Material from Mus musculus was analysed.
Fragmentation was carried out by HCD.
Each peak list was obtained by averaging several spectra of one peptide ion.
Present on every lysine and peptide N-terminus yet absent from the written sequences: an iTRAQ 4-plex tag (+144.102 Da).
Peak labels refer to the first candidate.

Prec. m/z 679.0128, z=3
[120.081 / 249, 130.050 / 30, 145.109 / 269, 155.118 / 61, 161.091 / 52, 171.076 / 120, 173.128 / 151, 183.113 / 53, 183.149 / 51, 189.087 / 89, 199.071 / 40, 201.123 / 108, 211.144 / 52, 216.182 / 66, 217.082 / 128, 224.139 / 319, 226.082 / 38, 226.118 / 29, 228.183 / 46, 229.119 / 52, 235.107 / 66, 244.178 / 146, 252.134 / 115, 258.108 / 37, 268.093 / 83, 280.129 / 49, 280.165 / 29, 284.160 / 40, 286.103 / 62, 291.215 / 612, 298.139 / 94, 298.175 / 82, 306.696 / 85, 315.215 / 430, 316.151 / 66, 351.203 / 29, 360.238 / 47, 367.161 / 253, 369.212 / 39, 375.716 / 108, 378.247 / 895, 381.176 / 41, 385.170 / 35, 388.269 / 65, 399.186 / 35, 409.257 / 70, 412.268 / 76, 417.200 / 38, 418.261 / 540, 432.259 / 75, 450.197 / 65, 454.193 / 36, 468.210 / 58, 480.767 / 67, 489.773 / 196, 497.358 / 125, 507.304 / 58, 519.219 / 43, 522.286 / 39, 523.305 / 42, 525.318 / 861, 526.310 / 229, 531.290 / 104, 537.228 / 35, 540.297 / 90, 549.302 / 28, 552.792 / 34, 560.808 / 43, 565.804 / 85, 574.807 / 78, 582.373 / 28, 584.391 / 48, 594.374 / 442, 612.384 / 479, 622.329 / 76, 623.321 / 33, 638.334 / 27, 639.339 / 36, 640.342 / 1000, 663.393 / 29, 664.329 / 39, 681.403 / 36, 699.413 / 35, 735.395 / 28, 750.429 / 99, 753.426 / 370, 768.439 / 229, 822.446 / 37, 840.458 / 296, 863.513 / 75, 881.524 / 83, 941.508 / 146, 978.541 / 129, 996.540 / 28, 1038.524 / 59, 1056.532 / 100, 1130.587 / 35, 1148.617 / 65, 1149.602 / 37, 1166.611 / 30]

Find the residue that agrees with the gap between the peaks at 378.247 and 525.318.
A gap of 147.071 fits phenylalanine (F), residue mass 147.068.

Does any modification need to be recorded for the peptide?
Yes, the peptide is modified: phosphorylation on S7.

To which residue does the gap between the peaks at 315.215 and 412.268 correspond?
That is a gap of 97.053, so it matches proline (P) (residue mass 97.053).

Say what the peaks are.
Imm-F (120.081); intact tag (145.109); internal TS-CO (161.091); internal TS-H2O (171.076); internal LS-CO (173.128); internal LS-H2O (183.113); internal PL-CO (183.149); internal TS (189.087); internal DT-H2O (199.071); internal LS (201.123); internal PL (211.144); a1 (216.182); internal DT (217.082); internal LD (229.119); internal FS (235.107); b1 (244.178); internal PLS-H2O (280.165); y1 (291.215); internal SLD-H2O (298.139); internal PLS (298.175); b2 (315.215); internal SLD (316.151); y2-H2O (360.238); internal APLS (369.212); y2 (378.247); b3 (412.268); internal LDTS (417.200); y3-H2O (507.304); y3 (525.318); a5 (584.391); b5-H2O (594.374); b5 (612.384); y4-H2O (622.329); y4-NH3 (623.321); y4 (640.342); b6-H2O (681.403); b6 (699.413); y5 (753.426); b7-H3PO4 (768.439); y6-H2O (822.446); y6 (840.458); b8-H3PO4 (881.524); y7 (941.508); b9-H3PO4 (996.540); y8-H2O (1038.524); y8 (1056.532)

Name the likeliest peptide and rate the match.
VAPLSSS[Phospho]LDTSLDFSK
Confidence: 95%
Other contenders: -

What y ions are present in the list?
y1, y2, y3, y4, y5, y6, y7 and y8.

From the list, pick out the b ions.
b1, b2, b3, b5 and b6.

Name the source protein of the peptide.
UV radiation resistance-associated protein (Uvrag, Q8K245), residues 543 to 558.